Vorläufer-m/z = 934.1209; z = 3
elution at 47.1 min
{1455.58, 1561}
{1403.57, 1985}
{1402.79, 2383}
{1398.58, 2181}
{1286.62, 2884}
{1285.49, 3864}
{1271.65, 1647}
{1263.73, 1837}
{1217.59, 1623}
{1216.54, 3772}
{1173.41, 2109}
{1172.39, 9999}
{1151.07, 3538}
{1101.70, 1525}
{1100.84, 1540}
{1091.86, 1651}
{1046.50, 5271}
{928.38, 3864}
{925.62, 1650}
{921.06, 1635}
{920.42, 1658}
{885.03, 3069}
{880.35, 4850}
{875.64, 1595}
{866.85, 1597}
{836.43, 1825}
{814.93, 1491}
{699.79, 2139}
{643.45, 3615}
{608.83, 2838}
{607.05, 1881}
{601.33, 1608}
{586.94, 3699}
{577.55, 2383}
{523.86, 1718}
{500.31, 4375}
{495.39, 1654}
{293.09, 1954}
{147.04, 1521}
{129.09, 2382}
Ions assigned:
* 147.04 = y1+
* 495.39 = y8++
* 500.31 = y4+
* 523.86 = y9++
* 586.94 = b10++ or y16+++
* 601.33 = y5+
* 608.83 = y11++
* 643.45 = b11++
* 699.79 = b12++
* 814.93 = y15++
* 880.35 = b8+
* 928.38 = parent-H2O+++
* 1046.50 = y9+
* 1100.84 = b20++
* 1151.07 = b21++
* 1172.39 = b10+
* 1173.41 = b10+ M+1
* 1216.54 = y11+
* 1217.59 = y11+ M+1
* 1263.73 = b23++
* 1285.49 = b11+
* 1286.62 = b11+ M+1
* 1398.58 = b12+
* 1455.58 = b13+
Matches:
1. RTGYESGEYEILGEGIGMKETPQQK | 0.99
Mods: none | Molecular formula: C120H190N32O43S | Precursor error: +0.8 ppm | Explained intensity: 70% | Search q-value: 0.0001 | Residues the ladder does not order: R1-E8, Y9-E10, G15-I16, M18-E20, P22-Q23

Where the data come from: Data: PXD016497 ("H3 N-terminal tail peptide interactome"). In terms of species, the sample is from Xenopus laevis. Protease: trypsin. Acquisition details: instrument Orbitrap Fusion, fragmentation HCD. Fragment tolerance: 0.5 m/z.